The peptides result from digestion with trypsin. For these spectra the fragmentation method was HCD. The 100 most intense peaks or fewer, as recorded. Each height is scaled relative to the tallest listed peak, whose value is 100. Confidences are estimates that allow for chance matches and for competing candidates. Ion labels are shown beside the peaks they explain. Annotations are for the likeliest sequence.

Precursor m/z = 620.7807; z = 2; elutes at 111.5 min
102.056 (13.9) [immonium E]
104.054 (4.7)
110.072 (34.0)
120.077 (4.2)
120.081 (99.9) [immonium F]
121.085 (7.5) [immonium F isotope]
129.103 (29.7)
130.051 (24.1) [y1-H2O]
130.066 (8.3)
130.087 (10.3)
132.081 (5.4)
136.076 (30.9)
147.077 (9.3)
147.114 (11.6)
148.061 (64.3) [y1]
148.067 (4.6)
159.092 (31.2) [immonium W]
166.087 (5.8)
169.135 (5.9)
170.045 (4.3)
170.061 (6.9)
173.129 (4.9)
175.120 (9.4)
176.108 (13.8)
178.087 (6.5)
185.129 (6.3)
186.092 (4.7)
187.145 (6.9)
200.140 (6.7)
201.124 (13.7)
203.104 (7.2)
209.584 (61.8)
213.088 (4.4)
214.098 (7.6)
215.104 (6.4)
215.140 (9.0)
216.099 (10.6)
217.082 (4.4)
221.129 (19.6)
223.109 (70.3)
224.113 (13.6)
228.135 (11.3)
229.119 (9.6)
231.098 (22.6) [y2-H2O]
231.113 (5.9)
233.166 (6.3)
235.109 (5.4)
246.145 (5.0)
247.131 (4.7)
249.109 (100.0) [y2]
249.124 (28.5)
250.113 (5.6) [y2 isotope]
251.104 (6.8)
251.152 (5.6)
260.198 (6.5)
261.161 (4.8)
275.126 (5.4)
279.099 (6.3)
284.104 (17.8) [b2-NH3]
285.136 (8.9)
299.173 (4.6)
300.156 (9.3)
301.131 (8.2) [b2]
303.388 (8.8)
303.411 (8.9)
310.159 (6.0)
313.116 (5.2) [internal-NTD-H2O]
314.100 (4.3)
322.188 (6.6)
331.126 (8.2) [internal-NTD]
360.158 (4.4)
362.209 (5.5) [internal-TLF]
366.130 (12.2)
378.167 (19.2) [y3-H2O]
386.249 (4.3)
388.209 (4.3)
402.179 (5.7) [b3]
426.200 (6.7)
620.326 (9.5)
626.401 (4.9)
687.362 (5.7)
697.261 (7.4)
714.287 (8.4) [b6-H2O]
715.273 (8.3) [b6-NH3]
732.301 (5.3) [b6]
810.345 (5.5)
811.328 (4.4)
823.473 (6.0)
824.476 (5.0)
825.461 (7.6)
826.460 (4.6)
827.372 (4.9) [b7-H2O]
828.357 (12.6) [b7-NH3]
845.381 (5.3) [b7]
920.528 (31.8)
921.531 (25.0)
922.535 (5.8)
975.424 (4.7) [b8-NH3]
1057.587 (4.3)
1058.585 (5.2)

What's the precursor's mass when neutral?
1239.547 Da; that is (m/z − 1.00728) times 2.

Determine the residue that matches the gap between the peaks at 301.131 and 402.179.
It works out to 101.048, which fits threonine (T) (residue mass 101.048).

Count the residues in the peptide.
The peptide has 10 residues.

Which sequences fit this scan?
WNTDNTLFTE, probability 99%

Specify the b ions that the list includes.
b2, b3, b6 and b7.

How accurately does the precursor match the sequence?
The theoretical m/z is 620.7777, which gives an error of +4.9 ppm.

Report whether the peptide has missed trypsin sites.
Missed cleavages: none.